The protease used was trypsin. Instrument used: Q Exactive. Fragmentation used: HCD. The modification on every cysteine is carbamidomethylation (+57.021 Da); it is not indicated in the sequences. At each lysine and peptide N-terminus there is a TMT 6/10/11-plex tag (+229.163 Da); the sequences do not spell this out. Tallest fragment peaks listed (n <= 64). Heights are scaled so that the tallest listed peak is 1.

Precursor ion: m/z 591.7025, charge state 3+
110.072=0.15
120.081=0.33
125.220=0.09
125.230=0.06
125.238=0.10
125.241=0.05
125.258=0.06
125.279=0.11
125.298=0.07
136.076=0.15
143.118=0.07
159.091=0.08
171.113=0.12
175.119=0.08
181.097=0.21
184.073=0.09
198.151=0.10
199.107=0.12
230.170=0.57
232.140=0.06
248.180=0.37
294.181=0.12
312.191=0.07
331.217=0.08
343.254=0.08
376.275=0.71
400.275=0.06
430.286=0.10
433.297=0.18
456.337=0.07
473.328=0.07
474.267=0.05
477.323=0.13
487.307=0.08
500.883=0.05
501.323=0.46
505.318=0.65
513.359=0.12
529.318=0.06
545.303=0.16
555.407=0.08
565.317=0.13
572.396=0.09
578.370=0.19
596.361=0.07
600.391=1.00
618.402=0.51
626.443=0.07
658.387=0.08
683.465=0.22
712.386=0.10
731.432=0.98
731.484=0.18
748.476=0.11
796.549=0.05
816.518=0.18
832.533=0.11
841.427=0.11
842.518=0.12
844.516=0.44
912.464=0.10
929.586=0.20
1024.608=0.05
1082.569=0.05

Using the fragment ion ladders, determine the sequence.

The precursor m/z of 591.7025 at charge 3+ translates to a neutral mass of 1772.086 Da.

The y series goes from the C-terminus, and its starting value is water plus a proton (19.018):
y1 376.275: +357.257 = K(+229.16)
y2 505.318: +129.043 = E
y3 618.402: +113.084 = L/I
y4 731.484: +113.082 = L/I
y5 832.533: +101.049 = T
y6 929.586: +97.053 = P
Going from the last y ion to the whole peptide (MH+): 843.51 = a stretch that the mass alone does not identify

b series (read from the N-terminus; start 1.007, a proton):
b1 331.217: +330.210 = T with the terminal +229.16
b2 430.286: +99.069 = V
b3 501.323: +71.037 = A
b4 600.391: +99.068 = V
b5 731.432: +131.041 = M
b6 844.516: +113.084 = L/I

The peptide assignment is TVAVMLPTLLEK, for which the calculated mass is 1772.089 Da. Caveat: nothing in these steps tells L from I.

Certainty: firm
Fragment matches:
mz,ion
143.118,internal VA-CO
171.113,internal VA
181.097,internal PT-H2O
199.107,internal PT
230.170,cleaved tag
294.181,internal LPT-H2O
312.191,internal LPT
331.217,b(1)
376.275,y(1)
430.286,b(2)
473.328,a(3)
487.307,y(2)-H2O
501.323,b(3)
505.318,y(2)
572.396,a(4)
600.391,b(4)
618.402,y(3)
731.432,b(5)
731.484,y(4)
816.518,a(6)
832.533,y(5)
844.516,b(6)
929.586,y(6)
1024.608,b(8)-H2O